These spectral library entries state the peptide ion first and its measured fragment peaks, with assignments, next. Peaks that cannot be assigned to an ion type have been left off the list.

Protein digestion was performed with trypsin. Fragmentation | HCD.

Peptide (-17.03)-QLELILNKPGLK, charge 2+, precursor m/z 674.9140
101.071|0.24 = Q immonium
102.055|0.54 = E immonium
129.102|0.58 = y(1)-H2O
130.086|0.18 = y(1)-NH3
143.117|0.26 = int GL-CO
147.112|0.28 = y(1)
155.081|0.12 = int PG
171.112|0.09 = int GL
197.128|0.39 = a(2)
199.180|0.35 = int LI-CO
200.139|0.06 = int LN-CO
215.138|0.12 = int LE-CO
225.122|0.35 = b(2)
227.174|0.25 = int LI
228.133|0.09 = int LN
243.134|0.15 = int LE
260.196|0.06 = y(2)
268.165|0.12 = int PGL
326.169|0.11 = a(3)
354.164|1.00 = b(3)
385.249|0.06 = y(7)(2+)
396.260|0.09 = y(4)-H2O
414.269|0.89 = y(4)
439.253|0.29 = a(4)
441.790|0.13 = y(8)(2+)
467.248|0.60 = b(4)
498.333|0.09 = y(9)(2+)
542.364|0.17 = y(5)
580.332|0.14 = b(5)
656.406|0.40 = y(6)
769.490|1.00 = y(7)
882.573|0.41 = y(8)
Confidence: 0.99